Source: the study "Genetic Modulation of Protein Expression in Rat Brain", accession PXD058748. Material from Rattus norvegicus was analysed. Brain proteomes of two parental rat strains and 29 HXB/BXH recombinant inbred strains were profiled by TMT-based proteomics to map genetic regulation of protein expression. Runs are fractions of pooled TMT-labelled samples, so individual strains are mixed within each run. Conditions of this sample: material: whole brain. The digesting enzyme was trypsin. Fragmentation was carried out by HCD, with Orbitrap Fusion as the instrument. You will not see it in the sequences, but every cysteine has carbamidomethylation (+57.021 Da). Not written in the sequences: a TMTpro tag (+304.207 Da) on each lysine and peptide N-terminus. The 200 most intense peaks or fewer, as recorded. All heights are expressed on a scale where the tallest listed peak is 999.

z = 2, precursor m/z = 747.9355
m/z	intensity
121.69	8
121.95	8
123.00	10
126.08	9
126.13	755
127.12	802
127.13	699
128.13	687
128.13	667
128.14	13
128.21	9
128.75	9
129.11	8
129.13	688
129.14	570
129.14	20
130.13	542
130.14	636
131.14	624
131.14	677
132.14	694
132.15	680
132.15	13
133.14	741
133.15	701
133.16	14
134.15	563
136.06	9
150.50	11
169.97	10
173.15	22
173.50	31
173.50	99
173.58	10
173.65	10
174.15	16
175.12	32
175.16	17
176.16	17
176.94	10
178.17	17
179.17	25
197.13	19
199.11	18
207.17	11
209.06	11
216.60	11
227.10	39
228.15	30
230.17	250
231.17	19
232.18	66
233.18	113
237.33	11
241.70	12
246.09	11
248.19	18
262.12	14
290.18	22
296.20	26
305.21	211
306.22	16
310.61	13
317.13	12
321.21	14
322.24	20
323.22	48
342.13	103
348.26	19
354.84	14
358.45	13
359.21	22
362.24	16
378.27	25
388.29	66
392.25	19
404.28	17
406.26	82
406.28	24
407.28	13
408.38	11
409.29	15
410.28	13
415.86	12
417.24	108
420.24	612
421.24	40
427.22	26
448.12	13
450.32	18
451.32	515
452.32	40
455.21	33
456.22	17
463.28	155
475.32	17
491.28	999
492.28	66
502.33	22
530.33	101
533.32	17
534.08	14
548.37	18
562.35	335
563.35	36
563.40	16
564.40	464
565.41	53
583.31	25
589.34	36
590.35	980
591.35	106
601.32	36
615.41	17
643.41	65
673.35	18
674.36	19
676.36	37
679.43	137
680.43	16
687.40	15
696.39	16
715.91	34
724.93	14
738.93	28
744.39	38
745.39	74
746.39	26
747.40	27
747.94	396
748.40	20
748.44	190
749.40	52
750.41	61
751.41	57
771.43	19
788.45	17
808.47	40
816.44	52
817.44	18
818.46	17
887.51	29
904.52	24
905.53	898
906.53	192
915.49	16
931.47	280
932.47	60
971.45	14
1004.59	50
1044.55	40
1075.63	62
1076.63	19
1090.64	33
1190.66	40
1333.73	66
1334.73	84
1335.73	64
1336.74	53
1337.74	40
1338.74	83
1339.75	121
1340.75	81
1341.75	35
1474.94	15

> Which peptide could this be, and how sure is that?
{"DAVPEDIK": "very strong"}

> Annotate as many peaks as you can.
b2 491.28
b3 590.35
y5 905.53
tag reporter 127.12
tag reporter 126.13
tag reporter 133.14
tag reporter 133.15
tag reporter 127.13
tag reporter 132.14
tag reporter 129.13
tag reporter 128.13
tag reporter 132.15
tag reporter 131.14
tag reporter 128.13
tag reporter 130.14
tag reporter 131.14
b1 420.24
tag reporter 129.14
tag reporter 134.15
tag reporter 130.13
y1 451.32
y2 564.40
parent++ 747.94
a3 562.35
b6 931.47
tag ion 305.21
y5 13C 906.53
parent++ 13C 748.44
a2 463.28
y3 679.43
b3 13C 591.35
internal-PED 342.13
b2 13C 492.28
y7 1075.63
b6 13C 932.47
y2 13C 565.41
b5 816.44
y6 1004.59
b1 13C 421.24
b7 1044.55
y1 13C 452.32
y4 808.47
internal-PE 227.10
a3 13C 563.35
internal-PEDI 455.21
y5-H2O 887.51
parent-H2O++ 738.93
tag reporter 129.14
internal-VP 197.13
y7 13C 1076.63
a1 392.25
b5 13C 817.44
internal-PE-CO 199.11
internal-PEDI 13C 456.22
a5 788.45
y3 13C 680.43
tag ion 13C 306.22
b4 687.40
tag reporter 133.16
tag reporter 132.15
tag reporter 128.14

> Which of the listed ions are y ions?
y1, y2, y3, y4, y5, y6 and y7.

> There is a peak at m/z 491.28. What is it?
Peak at m/z 491.28, assigned b2: the first 2 residues (DA), charge 1+.

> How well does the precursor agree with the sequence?
Against the calculated m/z of 747.9366, the error is -1.5 ppm.

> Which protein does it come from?
von Willebrand factor A domain-containing protein 8 (Vwa8, A0A0G2K3W1), residues 1605 to 1612 (other genes whose proteins hold it: 1).